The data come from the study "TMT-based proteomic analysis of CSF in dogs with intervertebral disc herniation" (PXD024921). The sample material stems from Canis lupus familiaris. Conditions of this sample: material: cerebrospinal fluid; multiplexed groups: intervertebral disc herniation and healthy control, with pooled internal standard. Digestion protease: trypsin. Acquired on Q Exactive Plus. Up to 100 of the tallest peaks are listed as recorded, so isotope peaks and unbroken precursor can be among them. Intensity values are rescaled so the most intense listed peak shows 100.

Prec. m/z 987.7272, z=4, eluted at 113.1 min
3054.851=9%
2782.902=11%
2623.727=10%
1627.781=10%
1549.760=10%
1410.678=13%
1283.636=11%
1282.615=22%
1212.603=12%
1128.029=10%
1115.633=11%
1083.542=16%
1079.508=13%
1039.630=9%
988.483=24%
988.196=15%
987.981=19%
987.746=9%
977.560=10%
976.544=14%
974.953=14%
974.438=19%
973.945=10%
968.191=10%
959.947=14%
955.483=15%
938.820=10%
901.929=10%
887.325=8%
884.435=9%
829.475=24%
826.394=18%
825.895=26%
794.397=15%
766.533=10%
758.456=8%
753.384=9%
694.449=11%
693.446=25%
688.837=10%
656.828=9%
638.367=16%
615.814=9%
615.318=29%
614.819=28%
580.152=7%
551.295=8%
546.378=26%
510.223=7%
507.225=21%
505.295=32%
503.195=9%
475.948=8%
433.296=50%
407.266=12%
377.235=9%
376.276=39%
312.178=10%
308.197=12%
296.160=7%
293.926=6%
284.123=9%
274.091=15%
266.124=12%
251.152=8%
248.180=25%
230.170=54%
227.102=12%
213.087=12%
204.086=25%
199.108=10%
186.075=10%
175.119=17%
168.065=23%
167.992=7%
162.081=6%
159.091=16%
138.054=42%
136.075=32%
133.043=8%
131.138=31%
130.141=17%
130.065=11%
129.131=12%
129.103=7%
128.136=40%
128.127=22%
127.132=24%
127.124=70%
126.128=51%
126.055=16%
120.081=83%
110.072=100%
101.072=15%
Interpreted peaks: {"175.119": "y1", "312.178": "y2", "638.367": "y5", "753.384": "y6", "884.435": "y7", "955.483": "y8", "1083.542": "y9", "1282.615": "y11", "1410.678": "y12", "377.235": "b1", "505.295": "b2", "829.475": "b5", "976.544": "b6", "614.819": "b8^2", "825.895": "b11^2", "507.225": "internal-PFFD", "101.072": "imm Q", "110.072": "imm H", "120.081": "imm F", "230.170": "intact tag", "126.128": "tag reporter", "127.124": "tag reporter", "127.132": "tag reporter", "128.127": "tag reporter", "128.136": "tag reporter", "129.131": "tag reporter", "130.141": "tag reporter", "131.138": "tag reporter", "615.318": "b8^2 13C", "615.814": "b8^2 13C2", "826.394": "b11^2 13C"}
Match: (+229.16)-FQPLNFHDM(+15.99)FQPFFDMIHQAQQAMDVNLHR
Confidence: 80%
Other possibilities: (+229.16)-FQPLNFHDMFQPFFDM(+15.99)IHQAQQAMDVNLHR 10%
From protein: Clusterin (CLU, P25473); Protein positions: 234-263